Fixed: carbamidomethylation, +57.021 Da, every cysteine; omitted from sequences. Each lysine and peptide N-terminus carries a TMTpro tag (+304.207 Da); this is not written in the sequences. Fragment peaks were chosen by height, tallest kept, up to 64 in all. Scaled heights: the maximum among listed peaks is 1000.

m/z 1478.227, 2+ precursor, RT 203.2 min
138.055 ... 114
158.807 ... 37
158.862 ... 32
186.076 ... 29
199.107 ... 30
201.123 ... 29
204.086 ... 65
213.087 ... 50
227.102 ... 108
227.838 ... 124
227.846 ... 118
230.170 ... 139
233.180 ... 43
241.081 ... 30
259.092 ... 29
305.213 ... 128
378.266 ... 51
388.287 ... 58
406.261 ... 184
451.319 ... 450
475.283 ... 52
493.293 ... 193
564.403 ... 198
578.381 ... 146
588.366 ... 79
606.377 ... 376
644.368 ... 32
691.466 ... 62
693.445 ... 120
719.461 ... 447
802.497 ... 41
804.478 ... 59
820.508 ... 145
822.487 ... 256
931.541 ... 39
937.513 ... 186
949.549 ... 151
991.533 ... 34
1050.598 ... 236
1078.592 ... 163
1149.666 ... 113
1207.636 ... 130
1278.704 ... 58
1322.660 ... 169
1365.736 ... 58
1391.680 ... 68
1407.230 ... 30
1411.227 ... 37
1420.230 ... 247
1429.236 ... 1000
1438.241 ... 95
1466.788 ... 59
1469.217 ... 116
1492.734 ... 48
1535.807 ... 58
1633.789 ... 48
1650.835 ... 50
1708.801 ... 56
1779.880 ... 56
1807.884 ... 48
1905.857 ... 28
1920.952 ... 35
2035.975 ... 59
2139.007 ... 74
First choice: TSLITEEEDS(+79.97)TSEVLDEELK, probability 98%
Molecular formula: C110[13C]14H206N23[15N]4O52P; Monoisotopic mass: 2954.4394 Da; Intensity explained: 81%; Protein: Soluble lamin-associated protein of 75 kDa (FAM169A, Q9Y6X4); Location: 438-457; Precursor neutral mass: 2954.439 Da; Order taken from the database: none
Annotation: 451.319 (y1); 564.403 (y2); 693.445 (y3); 822.487 (y4); 937.513 (y5); 1050.598 (y6); 1149.666 (y7); 1278.704 (y8); 1365.736 (y9); 1466.788 (y10); 1633.789 (y11); 406.261 (b1); 493.293 (b2); 606.377 (b3); 719.461 (b4); 820.508 (b5); 949.549 (b6); 1078.592 (b7); 1207.636 (b8); 1322.660 (b9); 1905.857 (b14); 804.478 (y4-H2O); 1535.807 (y11-H3PO4); 1650.835 (y12-H3PO4); 1779.880 (y13-H3PO4); 2139.007 (y16-H3PO4); 475.283 (b2-H2O); 588.366 (b3-H2O); 802.497 (b5-H2O); 931.541 (b6-H2O); 1391.680 (b10-H3PO4); 1492.734 (b11-H3PO4); 1708.801 (b13-H3PO4); 1807.884 (b14-H3PO4); 1920.952 (b15-H3PO4); 2035.975 (b16-H3PO4); 378.266 (a1); 578.381 (a3); 691.466 (a4); 1429.236 (prec-H3PO4++); 1469.217 (prec-H2O++); 201.123 (int. SL); 241.081 (int. EE-H2O); 259.092 (int. EE); 305.213 (tag ion)

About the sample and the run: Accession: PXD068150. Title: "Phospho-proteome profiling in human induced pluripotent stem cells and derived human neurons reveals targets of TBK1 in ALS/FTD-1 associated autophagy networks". Sample species: Homo sapiens. Conditions of this sample: method: TMTpro 18-plex, Orbitrap HCD MS2. enzyme=trypsin. MS/MS fragmentation: HCD.